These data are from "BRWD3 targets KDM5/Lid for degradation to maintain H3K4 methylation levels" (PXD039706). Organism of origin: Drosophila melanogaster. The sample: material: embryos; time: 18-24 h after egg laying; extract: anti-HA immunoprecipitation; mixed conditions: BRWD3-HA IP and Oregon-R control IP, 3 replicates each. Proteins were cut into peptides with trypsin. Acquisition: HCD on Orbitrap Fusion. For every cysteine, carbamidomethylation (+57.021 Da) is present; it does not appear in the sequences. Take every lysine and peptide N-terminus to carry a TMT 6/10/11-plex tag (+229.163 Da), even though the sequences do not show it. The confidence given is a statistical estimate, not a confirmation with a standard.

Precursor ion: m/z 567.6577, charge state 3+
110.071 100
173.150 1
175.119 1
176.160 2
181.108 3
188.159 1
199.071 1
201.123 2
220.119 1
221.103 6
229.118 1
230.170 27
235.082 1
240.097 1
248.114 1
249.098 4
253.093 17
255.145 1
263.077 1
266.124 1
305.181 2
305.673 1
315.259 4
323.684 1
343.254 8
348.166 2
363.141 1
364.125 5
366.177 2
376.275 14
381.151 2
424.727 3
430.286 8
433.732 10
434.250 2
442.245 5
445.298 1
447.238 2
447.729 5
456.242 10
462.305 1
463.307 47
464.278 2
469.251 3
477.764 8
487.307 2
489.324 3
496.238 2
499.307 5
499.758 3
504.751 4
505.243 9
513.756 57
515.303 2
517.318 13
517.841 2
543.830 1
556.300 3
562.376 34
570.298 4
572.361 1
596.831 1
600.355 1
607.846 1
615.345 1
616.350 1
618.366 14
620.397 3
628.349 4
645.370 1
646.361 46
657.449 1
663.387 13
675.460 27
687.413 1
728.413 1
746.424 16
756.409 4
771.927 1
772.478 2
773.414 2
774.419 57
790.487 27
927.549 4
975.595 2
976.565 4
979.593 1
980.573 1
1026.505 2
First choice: LSSEQHDLVSK (99%)
Calculated monoisotopic mass: 1699.9510 Da | Precursor error: +0.1 ppm | Matched intensity: 82% | Cleavages seen: 10 of 10 | Neutral mass: 1699.951 Da | Order not shown by the fragments: none
Annotation: imm(H) = 110.07, DL-CO internal = 201.12, DL internal = 229.12, intact tag = 230.17, HD internal = 253.09, QH internal = 266.12, a1 = 315.26, b1 = 343.25, HDL internal = 366.18, y1 = 376.28, QHD internal = 381.15, b2 = 430.29, y2-H2O = 445.30, b6-H2O²⁺ = 447.24, b6-NH3²⁺ = 447.73, b6²⁺ = 456.24, y2 = 463.31, y6²⁺ = 464.28, a3 = 489.32, b3-H2O = 499.31, b7-H2O²⁺ = 504.75, b7-NH3²⁺ = 505.24, b7²⁺ = 513.76, b3 = 517.32, y3 = 562.38, b8²⁺ = 570.30, a4 = 618.37, b4-H2O = 628.35, b4 = 646.36, y4-H2O = 657.45, y4 = 675.46, a5 = 746.42, b5-H2O = 756.41, y5-H2O = 772.48, b5 = 774.42, y5 = 790.49, y6 = 927.55, b7 = 1026.51